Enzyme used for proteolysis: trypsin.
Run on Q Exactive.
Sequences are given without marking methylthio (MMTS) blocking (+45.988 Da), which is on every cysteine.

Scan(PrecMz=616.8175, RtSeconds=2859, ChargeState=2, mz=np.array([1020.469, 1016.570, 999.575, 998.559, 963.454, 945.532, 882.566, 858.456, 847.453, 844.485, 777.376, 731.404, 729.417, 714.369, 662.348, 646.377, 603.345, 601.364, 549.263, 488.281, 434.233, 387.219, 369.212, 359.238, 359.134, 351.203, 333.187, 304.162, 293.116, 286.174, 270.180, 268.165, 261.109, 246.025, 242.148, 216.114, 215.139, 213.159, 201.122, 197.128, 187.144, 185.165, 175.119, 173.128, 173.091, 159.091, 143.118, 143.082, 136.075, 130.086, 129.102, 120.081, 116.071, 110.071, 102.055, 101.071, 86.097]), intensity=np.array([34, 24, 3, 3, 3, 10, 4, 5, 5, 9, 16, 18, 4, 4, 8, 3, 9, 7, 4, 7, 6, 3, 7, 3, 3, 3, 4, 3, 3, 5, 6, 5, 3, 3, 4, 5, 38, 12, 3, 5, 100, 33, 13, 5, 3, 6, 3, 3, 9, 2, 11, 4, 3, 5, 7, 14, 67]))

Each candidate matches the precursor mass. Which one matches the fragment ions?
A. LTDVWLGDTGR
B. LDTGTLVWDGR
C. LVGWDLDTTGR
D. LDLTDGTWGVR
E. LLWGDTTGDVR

Option C, LVGWDLDTTGR. Per candidate, the matched b and y ions number 3 for A, 1 for B, 10 for C, 1 for D and 1 for E.

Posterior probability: 99%
Assignments: 86.097: L/I immonium | 159.091: W immonium | 175.119: y1 | 185.165: a2 | 213.159: b2 | 270.180: b3 | 333.187: y3 | 359.134: int. GWD | 434.233: y4 | 549.263: y5 | 662.348: y6 | 777.376: y7 | 963.454: y8 | 1020.469: y9
Probably mixed in: TIATIQSVLER (2+), giving 215.139: b2 | 286.174: b3 | 304.162: y2 | 603.345: y5 | 731.404: y6 | 844.485: y7 | 945.532: y8 | 1016.570: y9